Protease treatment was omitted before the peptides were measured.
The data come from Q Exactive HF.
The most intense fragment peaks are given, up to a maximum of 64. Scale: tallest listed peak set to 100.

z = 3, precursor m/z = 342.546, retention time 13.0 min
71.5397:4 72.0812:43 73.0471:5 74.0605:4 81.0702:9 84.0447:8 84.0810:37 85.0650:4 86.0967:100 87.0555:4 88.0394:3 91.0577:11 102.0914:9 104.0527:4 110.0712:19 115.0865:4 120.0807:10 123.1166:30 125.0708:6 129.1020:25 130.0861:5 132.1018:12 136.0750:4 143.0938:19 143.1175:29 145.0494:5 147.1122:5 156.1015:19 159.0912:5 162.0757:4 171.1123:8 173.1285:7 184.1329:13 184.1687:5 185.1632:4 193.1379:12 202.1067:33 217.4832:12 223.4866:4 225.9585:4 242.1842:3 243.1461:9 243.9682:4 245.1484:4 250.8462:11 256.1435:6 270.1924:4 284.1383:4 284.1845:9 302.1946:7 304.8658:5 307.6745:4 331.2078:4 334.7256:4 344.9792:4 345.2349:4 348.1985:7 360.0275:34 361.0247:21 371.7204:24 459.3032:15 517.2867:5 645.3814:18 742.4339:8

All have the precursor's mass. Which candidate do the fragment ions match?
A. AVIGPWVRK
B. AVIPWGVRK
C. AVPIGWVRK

B, i.e. AVIPWGVRK. Matched b and y ions by option: 5 for A, 7 for B and 4 for C.

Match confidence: 99%
Assigned peaks: immonium L/I (86.0967), immonium V (72.0812), immonium K-NH3 (84.0810), a2 (143.1175), y1-H2O (129.1020), y6++ (371.7204), y5 (645.3814), y4 (459.3032), b2 (171.1123), y6 (742.4339), y1 (147.1122), immonium W (159.0912), y1-NH3 (130.0861), y1++ (74.0605)